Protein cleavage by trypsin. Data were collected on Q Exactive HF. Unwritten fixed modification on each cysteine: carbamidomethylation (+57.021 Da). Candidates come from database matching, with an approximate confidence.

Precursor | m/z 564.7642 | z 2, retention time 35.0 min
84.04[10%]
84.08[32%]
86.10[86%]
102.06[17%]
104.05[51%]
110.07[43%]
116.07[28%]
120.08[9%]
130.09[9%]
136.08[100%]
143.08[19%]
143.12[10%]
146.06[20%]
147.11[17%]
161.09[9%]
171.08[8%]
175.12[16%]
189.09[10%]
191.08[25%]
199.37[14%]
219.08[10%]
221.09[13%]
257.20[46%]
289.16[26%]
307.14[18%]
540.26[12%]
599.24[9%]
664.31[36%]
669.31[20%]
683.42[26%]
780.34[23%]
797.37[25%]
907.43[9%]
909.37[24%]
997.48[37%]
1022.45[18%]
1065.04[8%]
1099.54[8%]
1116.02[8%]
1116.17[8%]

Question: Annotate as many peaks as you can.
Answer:
147.11,y1 +K
540.26,y4 +TYE
669.31,y5 +E
797.37,y6 +Q
997.48,y8 +SL
219.08,b2 +MS
130.09,y1-17
780.34,y6-17
191.08,a2
84.04,imm. E-18
84.08,imm. K-17
86.10,imm. L/I
102.06,imm. E
104.05,imm. M
136.08,imm. Y

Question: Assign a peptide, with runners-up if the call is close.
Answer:
* MSLQETYEK, secure, 99%

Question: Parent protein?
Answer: Septin-10 (SEPT10, A0A3Q0KDV9), residues 313 to 321.

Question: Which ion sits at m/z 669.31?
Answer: It is y5 at m/z 669.31: the last 5 residues (ETYEK), charge 1+.